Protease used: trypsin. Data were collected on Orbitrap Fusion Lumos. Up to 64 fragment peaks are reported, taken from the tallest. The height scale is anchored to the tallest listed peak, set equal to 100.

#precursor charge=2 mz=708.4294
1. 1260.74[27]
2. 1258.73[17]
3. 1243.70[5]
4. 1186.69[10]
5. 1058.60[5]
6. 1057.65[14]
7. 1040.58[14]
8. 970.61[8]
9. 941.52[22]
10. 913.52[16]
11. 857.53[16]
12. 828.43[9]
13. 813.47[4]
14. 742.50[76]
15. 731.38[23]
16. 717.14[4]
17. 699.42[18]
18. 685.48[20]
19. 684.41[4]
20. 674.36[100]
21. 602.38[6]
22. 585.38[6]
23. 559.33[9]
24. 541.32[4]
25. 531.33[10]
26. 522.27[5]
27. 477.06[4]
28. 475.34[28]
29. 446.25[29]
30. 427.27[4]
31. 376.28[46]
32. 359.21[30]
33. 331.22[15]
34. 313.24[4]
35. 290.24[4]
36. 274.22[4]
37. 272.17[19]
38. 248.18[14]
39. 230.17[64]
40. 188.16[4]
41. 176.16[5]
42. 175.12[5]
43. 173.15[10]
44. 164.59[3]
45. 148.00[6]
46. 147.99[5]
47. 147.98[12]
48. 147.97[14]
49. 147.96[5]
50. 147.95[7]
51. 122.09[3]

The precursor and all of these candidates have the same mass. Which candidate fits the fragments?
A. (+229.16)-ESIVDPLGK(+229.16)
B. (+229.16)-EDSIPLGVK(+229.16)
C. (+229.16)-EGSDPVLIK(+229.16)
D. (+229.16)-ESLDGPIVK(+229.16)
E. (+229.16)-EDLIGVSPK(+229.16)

D

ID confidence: very strong, 99%
Matched peaks: y1+ at 376.28; y2+ at 475.34; y4+ at 685.48; y5+ at 742.50; y6+ at 857.53; y7+ at 970.61; y8+ at 1057.65; b1+ at 359.21; b2+ at 446.25; b3+ at 559.33; b4+ at 674.36; b5+ at 731.38; b6+ at 828.43; b7+ at 941.52; b8+ at 1040.58; b3-H2O+ at 541.32; a1+ at 331.22; a3+ at 531.33; a7+ at 913.52; precursor-H2O++ at 699.42; intact tag at 230.17